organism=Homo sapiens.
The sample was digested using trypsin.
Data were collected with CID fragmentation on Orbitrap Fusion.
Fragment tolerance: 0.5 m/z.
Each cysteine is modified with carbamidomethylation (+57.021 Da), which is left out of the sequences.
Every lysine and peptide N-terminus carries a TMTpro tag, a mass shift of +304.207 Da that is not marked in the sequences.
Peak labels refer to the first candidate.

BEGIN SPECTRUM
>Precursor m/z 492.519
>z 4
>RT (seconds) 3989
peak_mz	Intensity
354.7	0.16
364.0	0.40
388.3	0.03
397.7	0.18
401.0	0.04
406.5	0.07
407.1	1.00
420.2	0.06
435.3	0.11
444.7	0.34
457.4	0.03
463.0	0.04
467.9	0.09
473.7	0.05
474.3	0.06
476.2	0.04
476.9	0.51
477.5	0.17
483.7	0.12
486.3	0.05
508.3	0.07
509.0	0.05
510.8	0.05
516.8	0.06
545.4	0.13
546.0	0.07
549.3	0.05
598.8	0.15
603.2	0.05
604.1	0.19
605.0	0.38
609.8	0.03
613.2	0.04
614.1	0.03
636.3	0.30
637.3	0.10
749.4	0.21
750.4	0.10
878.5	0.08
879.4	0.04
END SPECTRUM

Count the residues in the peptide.
11 residues.

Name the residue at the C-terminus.
It is arginine (R).

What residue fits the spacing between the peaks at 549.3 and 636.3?
Delta = 87.0; match: serine (S) (residue mass 87.0).

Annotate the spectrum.
420.2 [y3 +MNR], 549.3 [y4 +E], 636.3 [y5 +S], 749.4 [y6 +I], 878.5 [y7 +E], 508.3 [y8^2 +H], 483.7 [y9^3 +K], 476.9 [b3^2 +NTK], 545.4 [b4^2 +H], 407.1 [b5^3 +E], 444.7 [b6^3 +I], 637.3 [y5 isotope], 750.4 [y6 isotope], 879.4 [y7 isotope]

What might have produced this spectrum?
{"NTKHEISEMNR": "confident, 99%"}

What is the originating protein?
Keratin, type II cytoskeletal 5 (KRT5, P13647), residues 381 to 391.

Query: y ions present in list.
y3, y4, y5, y6, y7, y8 and y9.

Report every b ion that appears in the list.
b3, b4, b5 and b6.

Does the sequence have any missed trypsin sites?
Number missed: 1, directly after K3.